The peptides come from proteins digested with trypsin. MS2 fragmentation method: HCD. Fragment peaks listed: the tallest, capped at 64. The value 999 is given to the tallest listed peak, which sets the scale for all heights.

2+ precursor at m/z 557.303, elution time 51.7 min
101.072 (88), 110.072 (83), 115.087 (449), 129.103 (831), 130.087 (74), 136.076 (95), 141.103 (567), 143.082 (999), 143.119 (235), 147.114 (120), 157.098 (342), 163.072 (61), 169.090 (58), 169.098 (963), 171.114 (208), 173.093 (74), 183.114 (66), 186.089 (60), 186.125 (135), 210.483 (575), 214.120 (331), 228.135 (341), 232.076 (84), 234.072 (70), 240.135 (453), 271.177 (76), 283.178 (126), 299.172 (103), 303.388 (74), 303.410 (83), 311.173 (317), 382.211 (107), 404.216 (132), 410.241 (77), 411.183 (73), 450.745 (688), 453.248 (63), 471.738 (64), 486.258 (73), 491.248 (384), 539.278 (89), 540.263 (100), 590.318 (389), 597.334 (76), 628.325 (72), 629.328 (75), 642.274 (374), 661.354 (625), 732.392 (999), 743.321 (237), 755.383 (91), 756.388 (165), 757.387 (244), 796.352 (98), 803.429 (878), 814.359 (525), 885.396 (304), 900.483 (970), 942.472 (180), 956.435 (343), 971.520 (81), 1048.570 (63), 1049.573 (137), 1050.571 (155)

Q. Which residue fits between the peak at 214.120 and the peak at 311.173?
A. With a residue mass of 97.053, proline (P) matches the gap of 97.053.

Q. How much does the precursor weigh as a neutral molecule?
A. Neutral mass: 1112.591 Da; formula: (m/z − 1.00728) × 2.

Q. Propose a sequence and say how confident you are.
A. AAAPAAAVSGAEK
Chance of being right: 0.99

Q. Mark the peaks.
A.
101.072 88 unknown
110.072 83 unknown
115.087 449 a2
129.103 831 y1-H2O
130.087 74 y1-NH3
136.076 95 unknown
141.103 567 int AP-CO
143.082 999 b2
143.119 235 int AV-CO
147.114 120 y1
157.098 342 unknown
163.072 61 unknown
169.090 58 unknown
169.098 963 int AP
171.114 208 int AV
173.093 74 unknown
183.114 66 unknown
186.089 60 unknown
186.125 135 a3
210.483 575 unknown
214.120 331 b3
228.135 341 unknown
232.076 84 unknown
234.072 70 unknown
240.135 453 int AAP
271.177 76 unknown
283.178 126 a4
299.172 103 unknown
303.388 74 unknown
303.410 83 unknown
311.173 317 b4
382.211 107 b5
404.216 132 y4
410.241 77 int PAAAV
411.183 73 unknown
450.745 688 y10^2
453.248 63 b6
471.738 64 unknown
486.258 73 unknown
491.248 384 y5
539.278 89 unknown
540.263 100 unknown
590.318 389 y6
597.334 76 unknown
628.325 72 unknown
629.328 75 unknown
642.274 374 unknown
661.354 625 y7
732.392 999 y8
743.321 237 unknown
755.383 91 unknown
756.388 165 unknown
757.387 244 unknown
796.352 98 unknown
803.429 878 y9
814.359 525 unknown
885.396 304 unknown
900.483 970 y10
942.472 180 unknown
956.435 343 unknown
971.520 81 y11
1048.570 63 unknown
1049.573 137 unknown
1050.571 155 unknown